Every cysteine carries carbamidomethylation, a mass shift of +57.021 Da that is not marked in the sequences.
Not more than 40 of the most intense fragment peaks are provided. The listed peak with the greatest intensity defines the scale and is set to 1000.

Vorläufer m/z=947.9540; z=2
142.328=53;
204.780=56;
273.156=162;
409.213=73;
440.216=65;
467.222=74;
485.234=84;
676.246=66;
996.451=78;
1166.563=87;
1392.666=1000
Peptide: SGGVTTPEGISSQDVAFDK, toss-up, 60%
Annotation:
142.328=53 (unassigned);
204.780=56 (unassigned);
273.156=162 (unassigned);
409.213=73 (y3);
440.216=65 (unassigned);
467.222=74 (unassigned);
485.234=84 (b6-H2O);
676.246=66 (unassigned);
996.451=78 (y9);
1166.563=87 (y11);
1392.666=1000 (y13)

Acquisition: Sample: Nitrososphaera viennensis EN76. The study examines how the soil ammonia-oxidizing archaeon Nitrososphaera viennensis responds to copper limitation induced by the chelator TETA. Transcriptomics compared copper-limited and copper-replete cultures. Proteomics covered only two copper-limited cultures harvested on day 13, with no control proteomes. Conditions of this sample: strain: EN76; material: cells; treatment: copper limitation (TETA chelator); time: 13 days; extract: TRIzol protein extract. The protease used was trypsin. The instrument used was Q Exactive Plus. Where isotope peaks gave a fragment's charge, it was converted to its singly charged m/z.